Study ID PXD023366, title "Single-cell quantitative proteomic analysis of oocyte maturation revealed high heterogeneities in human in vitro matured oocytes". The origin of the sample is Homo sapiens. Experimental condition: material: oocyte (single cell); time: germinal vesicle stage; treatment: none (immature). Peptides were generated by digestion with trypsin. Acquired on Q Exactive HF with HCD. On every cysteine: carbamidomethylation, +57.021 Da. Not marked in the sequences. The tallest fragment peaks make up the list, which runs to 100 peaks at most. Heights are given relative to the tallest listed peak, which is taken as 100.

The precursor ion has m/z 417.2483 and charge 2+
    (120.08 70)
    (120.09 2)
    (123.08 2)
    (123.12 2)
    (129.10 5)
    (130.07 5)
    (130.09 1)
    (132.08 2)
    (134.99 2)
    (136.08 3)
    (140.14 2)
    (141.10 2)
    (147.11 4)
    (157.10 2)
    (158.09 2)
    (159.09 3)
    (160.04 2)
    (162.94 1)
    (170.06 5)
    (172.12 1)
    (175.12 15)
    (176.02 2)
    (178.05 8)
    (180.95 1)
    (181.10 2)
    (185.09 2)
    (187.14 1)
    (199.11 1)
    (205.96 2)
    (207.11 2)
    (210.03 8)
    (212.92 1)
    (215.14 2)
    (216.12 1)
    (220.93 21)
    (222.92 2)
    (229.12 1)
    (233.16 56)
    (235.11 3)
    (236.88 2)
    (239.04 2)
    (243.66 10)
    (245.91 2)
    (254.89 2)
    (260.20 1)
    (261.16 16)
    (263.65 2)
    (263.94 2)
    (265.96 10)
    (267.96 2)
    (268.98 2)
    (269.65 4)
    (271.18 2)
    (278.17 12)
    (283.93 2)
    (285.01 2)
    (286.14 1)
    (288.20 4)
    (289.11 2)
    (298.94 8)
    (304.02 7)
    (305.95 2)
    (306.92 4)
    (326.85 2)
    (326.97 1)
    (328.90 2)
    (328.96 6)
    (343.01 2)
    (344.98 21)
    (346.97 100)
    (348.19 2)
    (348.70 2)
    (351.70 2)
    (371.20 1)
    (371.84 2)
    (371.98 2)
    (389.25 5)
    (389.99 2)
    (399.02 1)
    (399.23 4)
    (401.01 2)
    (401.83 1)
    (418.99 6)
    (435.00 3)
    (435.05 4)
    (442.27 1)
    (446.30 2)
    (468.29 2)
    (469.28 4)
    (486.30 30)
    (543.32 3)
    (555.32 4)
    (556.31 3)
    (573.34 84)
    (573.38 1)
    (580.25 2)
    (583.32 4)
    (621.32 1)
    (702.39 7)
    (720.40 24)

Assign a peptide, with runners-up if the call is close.
LFSPTLR (0.99)

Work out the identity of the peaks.
120.08 immonium F, 157.10 internal SP-CO, 158.09 y1-NH3, 175.12 y1, 181.10 internal PT-H2O, 185.09 internal SP, 187.14 internal TL-CO, 199.11 internal PT, 207.11 internal FS-CO, 215.14 internal TL, 233.16 a2, 235.11 internal FS, 243.66 y4²⁺, 261.16 b2, 271.18 y2-NH3, 278.17 y5-H2O²⁺, 286.14 internal SPT, 288.20 y2, 348.19 b3, 351.70 y6-H2O²⁺, 389.25 y3, 468.29 y4-H2O, 469.28 y4-NH3, 486.30 y4, 555.32 y5-H2O, 556.31 y5-NH3, 573.34 y5, 702.39 y6-H2O, 720.40 y6

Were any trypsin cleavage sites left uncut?
No.

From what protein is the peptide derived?
NACHT, LRR and PYD domains-containing protein 11 (NLRP11, P59045), residues 800 to 806.

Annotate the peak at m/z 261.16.
Ion b2 is the peak at m/z 261.16: the first 2 residues (LF), charge 1+.

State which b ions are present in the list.
b2 and b3.